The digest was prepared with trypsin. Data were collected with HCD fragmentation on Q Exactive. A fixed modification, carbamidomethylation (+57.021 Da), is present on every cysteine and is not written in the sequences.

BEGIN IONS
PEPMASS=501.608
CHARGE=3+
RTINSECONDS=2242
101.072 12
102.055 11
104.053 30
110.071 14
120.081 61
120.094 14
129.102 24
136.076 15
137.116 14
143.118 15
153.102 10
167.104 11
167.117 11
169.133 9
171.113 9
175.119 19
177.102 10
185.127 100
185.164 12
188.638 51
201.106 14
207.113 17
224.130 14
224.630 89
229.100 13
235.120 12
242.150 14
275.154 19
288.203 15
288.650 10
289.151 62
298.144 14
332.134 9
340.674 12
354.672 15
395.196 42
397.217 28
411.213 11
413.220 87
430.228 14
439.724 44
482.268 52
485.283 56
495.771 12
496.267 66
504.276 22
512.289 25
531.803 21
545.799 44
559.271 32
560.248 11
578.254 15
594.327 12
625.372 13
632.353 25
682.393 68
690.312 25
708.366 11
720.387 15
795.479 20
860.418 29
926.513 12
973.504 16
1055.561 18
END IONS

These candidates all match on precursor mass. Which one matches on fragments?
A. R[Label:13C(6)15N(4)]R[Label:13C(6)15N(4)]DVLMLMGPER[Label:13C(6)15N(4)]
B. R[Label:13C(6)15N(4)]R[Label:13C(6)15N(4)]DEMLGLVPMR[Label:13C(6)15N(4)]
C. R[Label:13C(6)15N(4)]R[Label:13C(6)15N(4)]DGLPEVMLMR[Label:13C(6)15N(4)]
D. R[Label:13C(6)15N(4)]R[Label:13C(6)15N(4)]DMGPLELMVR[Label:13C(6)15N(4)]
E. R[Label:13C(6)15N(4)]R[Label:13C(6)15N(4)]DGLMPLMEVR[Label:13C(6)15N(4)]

Pick B, R[Label:13C(6)15N(4)]R[Label:13C(6)15N(4)]DEMLGLVPMR[Label:13C(6)15N(4)]. b and y ions matched: 4 for A, 18 for B, 5 for C, 4 for D and 5 for E.

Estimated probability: 99%
Ion assignments: y1+ +R[Label:13C(6)15N(4)] at 185.13; y3+ +PM at 413.22; y3++ at 207.11; y4+ +V at 512.29; y5+ +L at 625.37; y6+ +G at 682.39; y7+ +L at 795.48; y8+ +M at 926.51; y9+ +E at 1055.56; b2++ +R[Label:13C(6)15N(4)]R[Label:13C(6)15N(4)] at 167.12; b3++ +D at 224.63; b4++ +E at 289.15; b5++ +M at 354.67; b6++ +L at 411.21; b7++ +G at 439.72; b8++ +L at 496.27; b9++ +V at 545.80; b10++ +P at 594.33; int. LG-CO at 143.12; int. LG at 171.11; int. PM-CO at 201.11; int. PM at 229.10; immonium E at 102.06; immonium M at 104.05